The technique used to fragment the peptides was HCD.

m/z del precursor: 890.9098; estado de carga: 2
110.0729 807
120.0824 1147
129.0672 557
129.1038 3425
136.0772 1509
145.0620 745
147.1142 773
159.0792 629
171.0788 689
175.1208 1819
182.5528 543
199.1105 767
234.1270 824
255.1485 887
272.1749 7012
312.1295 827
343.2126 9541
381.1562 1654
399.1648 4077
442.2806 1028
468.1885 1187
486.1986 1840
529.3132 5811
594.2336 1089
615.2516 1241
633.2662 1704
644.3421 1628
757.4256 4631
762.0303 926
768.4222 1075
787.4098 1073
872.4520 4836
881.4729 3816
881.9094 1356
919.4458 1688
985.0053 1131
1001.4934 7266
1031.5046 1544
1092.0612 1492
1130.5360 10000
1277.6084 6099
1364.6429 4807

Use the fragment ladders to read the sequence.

Since the precursor at m/z 890.9098 has charge 2+, its neutral mass is 1779.805 Da.

y ladder, starting at 19.018 for water plus a proton, read from the C-terminus:
y1 175.1208: +156.1030 = R
y2 272.1749: +97.0541 = P
y3 343.2126: +71.0377 = A
y4 442.2806: +99.0680 = V
y5 529.3132: +87.0326 = S
y6 644.3421: +115.0289 = D
y7 757.4256: +113.0835 = L/I
y8 872.4520: +115.0264 = D
y9 1001.4934: +129.0414 = E
y10 1130.5360: +129.0426 = E
y11 1277.6084: +147.0724 = F
y12 1364.6429: +87.0345 = S
Step from the last y ion to MH+: 416.17 = an open gap

That gives {416.17}SFEEDLDSVAPR; these steps do not settle the rest. L stands for leucine or isoleucine, which have the same mass.

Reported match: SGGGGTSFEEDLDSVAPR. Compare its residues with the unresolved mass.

SGGGGT weighs 416.166, for the gap of 416.17.
Peptide mass: 1779.791 Da (calculated).

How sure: almost certain, 99%
Identified fragments:
immonium F: 120.08
b2: 145.06
internal GT: 159.08
y1: 175.12
y2-NH3: 255.15
y2: 272.17
y3: 343.21
b6-H2O: 399.16
y4: 442.28
b7-H2O: 486.20
y5: 529.31
b8-H2O: 633.27
y6: 644.34
y7: 757.43
y8: 872.45
parent-H2O²⁺: 881.91
y9: 1001.49
y10: 1130.54
y11: 1277.61
y12: 1364.64